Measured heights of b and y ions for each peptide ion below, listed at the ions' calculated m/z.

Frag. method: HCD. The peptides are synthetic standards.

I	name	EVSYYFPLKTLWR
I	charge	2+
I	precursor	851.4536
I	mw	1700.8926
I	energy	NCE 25
m/z (Th) & RA & Annotation \\
1473.789 & 400 & y11 \\
1223.693 & 2700 & y9 \\
1060.630 & 4800 & y8 \\
913.562 & 10000 & y7 \\
789.345 & 900 & b6 \\
786.932 & 1100 & y12++ \\
737.398 & 5698 & y11++ \\
703.425 & 800 & y5 \\
642.277 & 1200 & b5 \\
612.350 & 900 & y9++ \\
575.330 & 1200 & y4 \\
530.819 & 1100 & y8++ \\
479.214 & 800 & b4 \\
361.198 & 300 & y2 \\
316.150 & 800 & b3 \\
229.118 & 400 & b2 \\
175.119 & 400 & y1 \\

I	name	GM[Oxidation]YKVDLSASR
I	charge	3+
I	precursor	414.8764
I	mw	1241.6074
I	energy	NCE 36
m/z (Th) & RA & Annotation \\
747.400 & 2200 & y7 \\
710.318 & 1000 & b6 \\
648.331 & 2300 & y6 \\
595.291 & 300 & b5 \\
533.304 & 3301 & y5 \\
438.251 & 100 & y8++ \\
420.220 & 10000 & y4 \\
368.127 & 400 & b3 \\
333.188 & 4900 & y3 \\
298.149 & 400 & b5++ \\
262.151 & 2600 & y2 \\
210.614 & 300 & y4++ \\
205.064 & 1500 & b2 \\
175.119 & 3000 & y1 \\

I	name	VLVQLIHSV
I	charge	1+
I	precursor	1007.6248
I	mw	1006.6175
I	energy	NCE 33
m/z (Th) & RA & Annotation \\
890.546 & 1400 & b8 \\
803.514 & 2400 & b7 \\
795.472 & 500 & y7 \\
696.404 & 700 & y6 \\
666.455 & 1899 & b6 \\
568.345 & 900 & y5 \\
553.371 & 7500 & b5 \\
455.261 & 1899 & y4 \\
440.287 & 5698 & b4 \\
342.177 & 10000 & y3 \\
312.228 & 2500 & b3 \\
213.160 & 5498 & b2 \\
205.118 & 400 & y2 \\

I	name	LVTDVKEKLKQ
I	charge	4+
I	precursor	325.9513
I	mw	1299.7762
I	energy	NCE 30
m/z (Th) & RA & Annotation \\
872.556 & 800 & y7 \\
773.488 & 4299 & y6 \\
645.393 & 4900 & y5 \\
544.819 & 7598 & y9++ \\
516.350 & 2300 & y4 \\
494.295 & 3799 & y8++ \\
436.782 & 7100 & y7++ \\
388.255 & 2500 & y3 \\
387.248 & 6699 & y6++ \\
363.549 & 400 & y9+++ \\
314.207 & 1000 & b3 \\
291.524 & 1400 & y7+++ \\
275.171 & 4199 & y2 \\
258.679 & 300 & y4++ \\
213.160 & 2400 & b2 \\
147.076 & 10000 & y1 \\
138.089 & 400 & y2++ \\

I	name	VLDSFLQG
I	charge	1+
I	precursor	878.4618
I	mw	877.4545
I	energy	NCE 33
m/z (Th) & RA & Annotation \\
803.430 & 800 & b7 \\
779.393 & 2400 & y7 \\
675.371 & 2500 & b6 \\
562.287 & 10000 & b5 \\
464.250 & 600 & y4 \\
415.219 & 5898 & b4 \\
328.187 & 8599 & b3 \\
317.182 & 3799 & y3 \\
213.160 & 8398 & b2 \\
204.098 & 6802 & y2 \\

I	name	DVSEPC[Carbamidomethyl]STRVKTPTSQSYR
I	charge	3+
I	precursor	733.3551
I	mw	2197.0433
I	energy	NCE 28
m/z (Th) & RA & Annotation \\
1259.605 & 100 & b11 \\
1067.548 & 100 & y9 \\
992.481 & 5801 & y17++ \\
948.965 & 1300 & y16++ \\
939.453 & 600 & y8 \\
884.444 & 10000 & y15++ \\
838.405 & 1300 & y7 \\
835.918 & 500 & y14++ \\
755.902 & 400 & y13++ \\
741.353 & 200 & y6 \\
712.386 & 200 & y12++ \\
680.830 & 700 & b12++ \\
661.862 & 100 & y11++ \\
640.305 & 200 & y5 \\
470.230 & 300 & y8++ \\
431.177 & 200 & b4 \\
419.706 & 700 & y7++ \\
302.135 & 900 & b3 \\
215.103 & 1899 & b2 \\
175.119 & 200 & y1 \\

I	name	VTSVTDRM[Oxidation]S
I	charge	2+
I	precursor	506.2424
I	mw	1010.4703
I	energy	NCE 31
m/z (Th) & RA & Annotation \\
912.409 & 2600 & y8 \\
811.361 & 10000 & y7 \\
724.329 & 2100 & y6 \\
625.261 & 5898 & y5 \\
524.213 & 1200 & y4 \\
456.708 & 500 & y8++ \\
409.186 & 600 & y3 \\
362.668 & 100 & y6++ \\
313.134 & 100 & y5++ \\
288.155 & 400 & b3 \\
253.085 & 100 & y2 \\
201.123 & 4399 & b2 \\
106.050 & 200 & y1 \\

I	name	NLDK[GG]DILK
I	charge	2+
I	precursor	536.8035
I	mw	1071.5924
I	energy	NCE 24
m/z (Th) & RA & Annotation \\
958.557 & 700 & y7 \\
926.494 & 1100 & b7 \\
845.473 & 10000 & y6 \\
813.410 & 400 & b6 \\
730.446 & 1801 & y5 \\
700.326 & 400 & b5 \\
488.308 & 800 & y4 \\
479.782 & 3799 & y7++ \\
373.281 & 500 & y3 \\
343.161 & 400 & b3 \\
260.197 & 1100 & y2 \\
228.134 & 2800 & b2 \\
147.113 & 2100 & y1 \\